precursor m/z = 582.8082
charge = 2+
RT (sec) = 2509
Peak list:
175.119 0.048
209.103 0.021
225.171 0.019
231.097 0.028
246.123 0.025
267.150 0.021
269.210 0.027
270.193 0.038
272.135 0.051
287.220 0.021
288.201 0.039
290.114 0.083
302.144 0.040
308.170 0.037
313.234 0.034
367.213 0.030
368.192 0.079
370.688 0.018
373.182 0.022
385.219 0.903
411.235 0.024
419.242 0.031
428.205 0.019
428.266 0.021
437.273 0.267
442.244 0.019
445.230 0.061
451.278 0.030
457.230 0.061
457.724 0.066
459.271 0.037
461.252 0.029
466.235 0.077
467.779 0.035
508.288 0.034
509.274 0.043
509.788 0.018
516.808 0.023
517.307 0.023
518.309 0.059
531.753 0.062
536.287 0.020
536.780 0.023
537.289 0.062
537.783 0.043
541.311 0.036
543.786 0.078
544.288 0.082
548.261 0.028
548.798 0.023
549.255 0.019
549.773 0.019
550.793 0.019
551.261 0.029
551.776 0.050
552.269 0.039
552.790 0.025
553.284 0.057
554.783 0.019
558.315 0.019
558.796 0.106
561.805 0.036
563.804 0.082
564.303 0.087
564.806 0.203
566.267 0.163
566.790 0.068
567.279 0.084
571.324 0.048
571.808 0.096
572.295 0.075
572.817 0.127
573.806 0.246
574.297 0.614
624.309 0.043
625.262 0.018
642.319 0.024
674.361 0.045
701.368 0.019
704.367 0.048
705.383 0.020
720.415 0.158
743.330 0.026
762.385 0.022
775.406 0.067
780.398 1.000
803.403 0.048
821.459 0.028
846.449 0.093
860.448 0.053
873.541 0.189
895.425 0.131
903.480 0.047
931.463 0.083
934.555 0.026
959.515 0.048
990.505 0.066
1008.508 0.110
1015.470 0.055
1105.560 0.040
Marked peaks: 175.12 is y1; 461.25 is y5; 624.31 is y6; 780.40 is y8; 895.43 is y9; 1008.51 is y10; 270.19 is b2; 385.22 is b3; 442.24 is b4; 541.31 is b5; 704.37 is b6; 775.41 is b7; 846.45 is b8; 903.48 is b9; 990.51 is b10; 302.14 is y3-NH3; 373.18 is y4-NH3; 762.39 is y8-H2O; 367.21 is b3-H2O; 368.19 is b3-NH3; 573.81 is parent-H2O++; 574.30 is parent-NH3++
Matches:
1) RLDGVYAAGSR, very strong, 99%
Mods: none
Formula: C49H81N17O16
Backbone bonds with an ion: 10 of 10
Observed mass: 1163.602 Da

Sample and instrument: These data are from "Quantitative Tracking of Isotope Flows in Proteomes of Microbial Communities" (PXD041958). The study develops a proteomic stable isotope probing method that identifies and quantifies 15N incorporation into thousands of proteins from microbial community samples. It was validated with acid mine drainage biofilm standards of known 15N enrichment and then used to follow 15N flow from established into regrowing biofilms over time. These runs are repeat injections of one dynamic SIP sample at the first time point. Chemoautotrophic acid mine drainage biofilms grown in laboratory bioreactors with (15NH4)2SO4 as nitrogen source; whole-cell protein extract digested and analysed by LC-MS/MS on an LTQ Orbitrap Velos with Orbitrap MS2. Experimental condition: organism: acid mine drainage microbial community; material: biofilm; time: time point 0; setting: laboratory bioreactor, 40 °C, aerobic. The peptides result from digestion with trypsin. How were the spectra acquired? On LTQ Orbitrap Velos, using CID.